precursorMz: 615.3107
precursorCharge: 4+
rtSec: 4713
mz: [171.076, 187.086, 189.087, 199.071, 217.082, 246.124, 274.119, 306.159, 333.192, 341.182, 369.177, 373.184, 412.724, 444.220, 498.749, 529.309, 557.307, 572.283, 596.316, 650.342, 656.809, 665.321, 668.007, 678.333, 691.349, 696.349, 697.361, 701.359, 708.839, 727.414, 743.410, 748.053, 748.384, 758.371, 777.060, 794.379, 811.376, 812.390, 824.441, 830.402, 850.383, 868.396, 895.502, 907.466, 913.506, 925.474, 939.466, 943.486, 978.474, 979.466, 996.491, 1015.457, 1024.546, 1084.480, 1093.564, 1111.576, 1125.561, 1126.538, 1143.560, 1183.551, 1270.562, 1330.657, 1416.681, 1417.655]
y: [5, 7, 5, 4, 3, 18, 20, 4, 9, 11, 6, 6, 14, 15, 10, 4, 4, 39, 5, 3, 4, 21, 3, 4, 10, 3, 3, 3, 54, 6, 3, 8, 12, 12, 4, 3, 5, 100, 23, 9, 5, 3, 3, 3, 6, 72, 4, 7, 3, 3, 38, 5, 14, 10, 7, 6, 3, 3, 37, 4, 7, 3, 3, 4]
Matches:
1. ESGLARTDIVSWFGDTRYAWK 99%
PTMs: none; Chemical formula: C112H164N30O33; Theoretical neutral mass: 2457.2077 Da; Residues whose order the peaks leave open: G3-L4, A5-D8, T16-A19, W20-K21
Explained peaks:
189.087  a2
199.071  b2-H2O
217.082  b2
246.124  internal SW-CO
274.119  internal SW
333.192  y2
369.177  b4-H2O
373.184  internal RTD
412.724  y6++
444.220  internal ARTD
498.749  y8++
572.283  y9++
596.316  b6-H2O
656.809  y10-NH3++
665.321  y10++
691.349  y17+++
697.361  b7-H2O
708.839  y11++
748.053  y19+++
748.384  y19+++ 13C
758.371  y12++
777.060  y20+++
812.390  b8-H2O
824.441  y6
830.402  b8
925.474  b9-H2O
939.466  y7
943.486  b9
978.474  y8-H2O
979.466  y8-NH3
996.491  y8
1024.546  b10-H2O
1111.576  b11-H2O
1126.538  y9-NH3
1143.560  y9
1416.681  y11

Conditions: Source organism: Homo sapiens. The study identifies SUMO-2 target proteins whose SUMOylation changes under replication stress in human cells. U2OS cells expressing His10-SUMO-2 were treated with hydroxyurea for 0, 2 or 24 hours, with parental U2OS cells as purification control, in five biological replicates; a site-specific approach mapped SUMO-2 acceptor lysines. Sample details: strain: U2OS; treatment: untreated; time: 0 h; extract: His10-SUMO-2 conjugate purification (denaturing). Digestion protease: trypsin. Frag. method: HCD.